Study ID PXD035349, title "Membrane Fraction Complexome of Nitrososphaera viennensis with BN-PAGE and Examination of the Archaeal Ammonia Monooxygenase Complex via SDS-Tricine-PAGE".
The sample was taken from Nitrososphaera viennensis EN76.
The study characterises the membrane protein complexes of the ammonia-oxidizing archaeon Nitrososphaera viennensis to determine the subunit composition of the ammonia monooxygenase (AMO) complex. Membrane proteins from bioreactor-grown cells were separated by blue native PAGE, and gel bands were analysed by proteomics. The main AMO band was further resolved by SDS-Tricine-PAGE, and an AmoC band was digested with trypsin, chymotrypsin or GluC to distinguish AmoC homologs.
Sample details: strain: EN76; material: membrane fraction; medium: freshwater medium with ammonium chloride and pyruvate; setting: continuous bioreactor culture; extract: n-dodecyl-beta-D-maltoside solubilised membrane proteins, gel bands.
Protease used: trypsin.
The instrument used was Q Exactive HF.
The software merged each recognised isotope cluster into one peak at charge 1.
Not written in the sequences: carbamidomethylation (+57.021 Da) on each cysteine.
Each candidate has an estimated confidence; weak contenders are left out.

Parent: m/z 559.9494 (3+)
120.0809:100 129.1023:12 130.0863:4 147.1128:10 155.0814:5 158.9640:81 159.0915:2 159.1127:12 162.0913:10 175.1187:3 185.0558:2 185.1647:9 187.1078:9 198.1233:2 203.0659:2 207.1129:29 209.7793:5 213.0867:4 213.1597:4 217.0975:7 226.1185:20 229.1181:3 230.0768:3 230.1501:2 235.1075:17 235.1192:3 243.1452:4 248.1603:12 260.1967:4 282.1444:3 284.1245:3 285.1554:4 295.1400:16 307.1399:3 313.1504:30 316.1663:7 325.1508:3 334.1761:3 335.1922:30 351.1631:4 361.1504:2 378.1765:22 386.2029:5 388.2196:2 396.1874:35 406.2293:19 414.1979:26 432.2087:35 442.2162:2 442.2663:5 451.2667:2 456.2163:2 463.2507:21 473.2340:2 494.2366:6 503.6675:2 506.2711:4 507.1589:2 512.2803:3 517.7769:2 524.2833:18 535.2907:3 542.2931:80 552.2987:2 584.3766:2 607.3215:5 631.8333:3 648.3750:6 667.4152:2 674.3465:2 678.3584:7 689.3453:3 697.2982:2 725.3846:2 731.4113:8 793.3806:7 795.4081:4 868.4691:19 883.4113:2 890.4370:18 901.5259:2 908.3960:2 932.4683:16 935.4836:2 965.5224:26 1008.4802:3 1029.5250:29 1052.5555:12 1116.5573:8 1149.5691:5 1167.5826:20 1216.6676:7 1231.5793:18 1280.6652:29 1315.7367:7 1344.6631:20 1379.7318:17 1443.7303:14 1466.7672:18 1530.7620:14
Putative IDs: {"FSVLDSPHM[Oxidation]LQM[Oxidation]LK": "99%"}
Chemical formula: C74H120N18O22S2
Precursor mass error: -0.1 ppm
Backbone bonds with an ion: 12 of 13
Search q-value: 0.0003
Protein match: Putative amino acid transporter (NVIE_026360, A0A060HP80)
Protein positions: 740-753
Organism: Nitrososphaera viennensis
Peak assignments: 120.0809 is imm(F) | 129.1023 is y1-H2O+ | 130.0863 is y1-NH3+ | 147.1128 is y1+ | 207.1129 is a2+ | 217.0975 is b2-H2O+ | 235.1075 is b2+ | 260.1967 is y2+ | 316.1663 is b3-H2O+ | 334.1761 is b3+ | 442.2162 is b8++ | 535.2907 is y4+ | 584.3766 is y5-CH4SO+ | 648.3750 is y5+ | 731.4113 is y6-CH4SO+ | 795.4081 is y6+ | 868.4691 is y7-CH4SO+ | 932.4683 is y7+ | 965.5224 is y8-CH4SO+ | 1029.5250 is y8+ | 1052.5555 is y9-CH4SO+ | 1116.5573 is y9+ | 1167.5826 is y10-CH4SO+ | 1231.5793 is y10+ | 1280.6652 is y11-CH4SO+ | 1344.6631 is y11+ | 1379.7318 is y12-CH4SO+ | 1443.7303 is y12+ | 1466.7672 is y13-CH4SO+ | 1530.7620 is y13+